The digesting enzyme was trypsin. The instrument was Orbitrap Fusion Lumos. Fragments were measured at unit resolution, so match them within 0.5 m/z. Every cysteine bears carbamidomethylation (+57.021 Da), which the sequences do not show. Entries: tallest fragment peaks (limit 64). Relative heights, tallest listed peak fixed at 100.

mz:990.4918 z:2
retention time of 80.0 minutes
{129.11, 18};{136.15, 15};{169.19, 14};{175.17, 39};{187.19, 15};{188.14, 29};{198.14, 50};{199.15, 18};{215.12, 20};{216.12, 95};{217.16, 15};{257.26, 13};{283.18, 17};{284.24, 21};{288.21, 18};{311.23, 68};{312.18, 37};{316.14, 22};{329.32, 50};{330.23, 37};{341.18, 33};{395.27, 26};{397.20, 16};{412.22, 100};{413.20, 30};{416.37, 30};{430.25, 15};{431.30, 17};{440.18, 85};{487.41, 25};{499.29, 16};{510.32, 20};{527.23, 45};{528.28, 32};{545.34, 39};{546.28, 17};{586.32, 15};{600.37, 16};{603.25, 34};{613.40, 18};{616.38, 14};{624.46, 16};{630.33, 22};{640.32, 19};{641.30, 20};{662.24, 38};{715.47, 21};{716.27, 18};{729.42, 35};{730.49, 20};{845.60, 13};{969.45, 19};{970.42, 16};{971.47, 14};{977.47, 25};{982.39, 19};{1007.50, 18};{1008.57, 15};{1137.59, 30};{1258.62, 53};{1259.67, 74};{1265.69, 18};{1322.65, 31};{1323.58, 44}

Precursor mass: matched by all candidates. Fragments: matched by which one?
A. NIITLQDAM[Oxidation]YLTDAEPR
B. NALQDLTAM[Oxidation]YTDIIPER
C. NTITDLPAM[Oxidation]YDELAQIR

Answer: C, NTITDLPAM[Oxidation]YDELAQIR. b and y ion matches: 2 for A, 2 for B and 14 for C.

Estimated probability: 0.99
Peak identities:
175.17: y1
288.21: y2
416.37: y3
487.41: y4
600.37: y5
729.42: y6
1007.50: y8
613.40: y10++
1322.65: y11
662.24: y11++
216.12: b2
329.32: b3
430.25: b4
545.34: b5
1137.59: y9-NH3
198.14: b2-H2O
311.23: b3-H2O
412.22: b4-H2O
527.23: b5-H2O
640.32: b6-H2O
641.30: b6-NH3
188.14: a2
630.33: a6
136.15: Y immonium
546.28: b5 13C
730.49: y6 13C